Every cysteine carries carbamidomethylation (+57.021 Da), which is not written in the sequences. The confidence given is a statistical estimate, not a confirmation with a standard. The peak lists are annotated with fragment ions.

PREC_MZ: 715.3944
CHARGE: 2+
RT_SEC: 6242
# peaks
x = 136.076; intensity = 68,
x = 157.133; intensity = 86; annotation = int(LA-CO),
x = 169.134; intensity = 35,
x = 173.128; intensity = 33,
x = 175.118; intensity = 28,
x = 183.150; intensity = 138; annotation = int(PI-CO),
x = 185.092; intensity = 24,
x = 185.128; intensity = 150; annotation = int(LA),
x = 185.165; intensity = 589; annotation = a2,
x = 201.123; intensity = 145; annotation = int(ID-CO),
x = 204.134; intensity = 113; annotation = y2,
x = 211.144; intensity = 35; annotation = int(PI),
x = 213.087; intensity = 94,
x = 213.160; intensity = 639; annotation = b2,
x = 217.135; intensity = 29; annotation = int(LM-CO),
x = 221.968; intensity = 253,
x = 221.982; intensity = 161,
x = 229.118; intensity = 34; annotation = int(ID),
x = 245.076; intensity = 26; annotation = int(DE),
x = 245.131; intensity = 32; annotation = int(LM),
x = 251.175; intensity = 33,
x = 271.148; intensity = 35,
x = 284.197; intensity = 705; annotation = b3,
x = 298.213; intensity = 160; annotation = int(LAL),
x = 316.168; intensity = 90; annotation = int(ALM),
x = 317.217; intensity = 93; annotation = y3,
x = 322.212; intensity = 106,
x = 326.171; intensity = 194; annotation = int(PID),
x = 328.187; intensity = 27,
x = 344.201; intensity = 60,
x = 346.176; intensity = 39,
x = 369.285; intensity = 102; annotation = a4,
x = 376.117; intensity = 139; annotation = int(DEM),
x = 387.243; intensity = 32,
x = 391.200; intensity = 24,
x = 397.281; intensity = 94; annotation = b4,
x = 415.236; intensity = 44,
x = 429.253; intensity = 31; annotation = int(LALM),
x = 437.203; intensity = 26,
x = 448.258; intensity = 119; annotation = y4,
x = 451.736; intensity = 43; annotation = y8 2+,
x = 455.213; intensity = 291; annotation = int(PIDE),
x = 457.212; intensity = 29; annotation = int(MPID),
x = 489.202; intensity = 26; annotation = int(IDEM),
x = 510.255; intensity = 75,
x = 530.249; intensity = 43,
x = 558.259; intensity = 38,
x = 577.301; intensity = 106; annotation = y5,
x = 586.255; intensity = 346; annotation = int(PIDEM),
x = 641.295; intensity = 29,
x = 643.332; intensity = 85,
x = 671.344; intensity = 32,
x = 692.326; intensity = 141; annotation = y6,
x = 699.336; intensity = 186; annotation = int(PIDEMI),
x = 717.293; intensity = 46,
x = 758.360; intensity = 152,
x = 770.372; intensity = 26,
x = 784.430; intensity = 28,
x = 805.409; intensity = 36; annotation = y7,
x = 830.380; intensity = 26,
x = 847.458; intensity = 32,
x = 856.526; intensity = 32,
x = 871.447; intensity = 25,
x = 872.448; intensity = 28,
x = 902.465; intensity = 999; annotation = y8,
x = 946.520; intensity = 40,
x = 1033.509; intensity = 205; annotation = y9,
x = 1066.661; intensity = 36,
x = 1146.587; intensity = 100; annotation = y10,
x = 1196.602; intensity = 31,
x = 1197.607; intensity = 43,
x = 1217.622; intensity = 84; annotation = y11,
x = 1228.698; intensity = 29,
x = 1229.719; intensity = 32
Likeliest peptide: VLALMPIDEMIGK (near certain)
Formula: C64H112N14O18S2; Monoisotopic mass: 1428.7720 Da; Precursor mass error: +1.5 ppm; From protein: C2 NT-type domain-containing protein (KK1_015955, A0A151T348); Position in protein: 512-524; Species: Cajanus cajan
Probably mixed in: KLDVYIDVPDIIDISHMR, 3+, precursor 714.71. Ions: y1 at 175.118, y4 at 530.249, y5 at 643.332, y6 at 758.360, b7 at 847.458, y7 at 871.447, b8 at 946.520, y10 at 1196.602

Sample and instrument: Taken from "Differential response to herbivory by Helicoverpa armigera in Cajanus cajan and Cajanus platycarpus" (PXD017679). Sample from Cajanus cajan. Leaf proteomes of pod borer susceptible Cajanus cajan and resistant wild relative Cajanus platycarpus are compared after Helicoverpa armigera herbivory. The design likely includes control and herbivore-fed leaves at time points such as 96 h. Sample details: material: leaf. Digestion: trypsin. The mass spectrometer was Q Exactive HF.